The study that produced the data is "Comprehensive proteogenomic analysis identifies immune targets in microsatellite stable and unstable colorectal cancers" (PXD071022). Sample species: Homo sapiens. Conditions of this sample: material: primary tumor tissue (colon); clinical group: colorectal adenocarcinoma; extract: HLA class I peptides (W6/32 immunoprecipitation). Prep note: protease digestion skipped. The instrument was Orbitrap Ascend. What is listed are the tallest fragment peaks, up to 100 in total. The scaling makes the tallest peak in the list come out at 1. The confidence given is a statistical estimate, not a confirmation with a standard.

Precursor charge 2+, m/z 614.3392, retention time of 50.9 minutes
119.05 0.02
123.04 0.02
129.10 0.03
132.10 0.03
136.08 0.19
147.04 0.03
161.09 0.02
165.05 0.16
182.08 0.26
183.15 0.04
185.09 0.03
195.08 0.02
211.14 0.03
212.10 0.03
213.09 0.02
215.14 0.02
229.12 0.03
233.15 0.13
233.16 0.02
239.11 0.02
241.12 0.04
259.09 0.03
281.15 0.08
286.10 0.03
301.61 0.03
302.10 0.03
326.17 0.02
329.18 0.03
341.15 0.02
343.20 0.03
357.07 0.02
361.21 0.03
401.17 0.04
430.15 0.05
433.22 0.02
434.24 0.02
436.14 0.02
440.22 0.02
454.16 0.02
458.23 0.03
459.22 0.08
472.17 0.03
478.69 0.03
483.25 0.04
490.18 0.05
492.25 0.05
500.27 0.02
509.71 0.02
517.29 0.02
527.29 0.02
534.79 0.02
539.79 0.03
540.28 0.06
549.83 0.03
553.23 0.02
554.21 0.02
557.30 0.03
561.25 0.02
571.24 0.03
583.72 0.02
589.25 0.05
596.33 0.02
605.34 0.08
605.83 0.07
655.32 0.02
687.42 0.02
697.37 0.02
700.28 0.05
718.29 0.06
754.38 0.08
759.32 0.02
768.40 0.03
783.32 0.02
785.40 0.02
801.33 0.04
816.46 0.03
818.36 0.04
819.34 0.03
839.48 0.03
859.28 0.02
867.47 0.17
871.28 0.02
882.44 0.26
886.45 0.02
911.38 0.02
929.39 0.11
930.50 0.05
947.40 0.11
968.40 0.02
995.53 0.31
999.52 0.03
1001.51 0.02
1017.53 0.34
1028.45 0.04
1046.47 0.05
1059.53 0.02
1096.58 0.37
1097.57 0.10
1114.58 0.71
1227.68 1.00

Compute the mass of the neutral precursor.
Take the m/z, subtract 1.00728, multiply what remains by 2, and you get 1226.664 Da.

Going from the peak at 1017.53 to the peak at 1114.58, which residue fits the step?
The gap is 97.05, which matches proline (P), residue mass 97.05.

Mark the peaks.
132.10 [y1]; 183.15 [a2]; 185.09 [PS internal]; 211.14 [b2]; 215.14 [y2-H2O]; 233.15 [y2]; 329.18 [VQT internal]; 343.20 [y3-H2O]; 361.21 [y3]; 434.24 [b8^2]; 500.27 [y9-H2O^2]; 539.79 [b10-H2O^2]; 540.28 [b10-NH3^2]; 605.34 [prec-H2O^2]; 605.83 [prec-NH3^2]; 655.32 [PSNERA internal]; 687.42 [y6]; 697.37 [b6]; 768.40 [b7]; 816.46 [y7]; 839.48 [a8]; 867.47 [b8]; 930.50 [y8]; 995.53 [b9]; 999.52 [y9-H2O]; 1017.53 [y9]; 1096.58 [b10]; 1097.57 [y10-NH3]; 1114.58 [y10]; 1227.68 [prec]

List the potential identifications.
LPSNERAVQTL
Certainty: 99%

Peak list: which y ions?
y1, y2, y3, y6, y7, y8, y9 and y10.

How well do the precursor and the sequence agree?
The theoretical m/z is 614.3382, which gives an error of +1.6 ppm.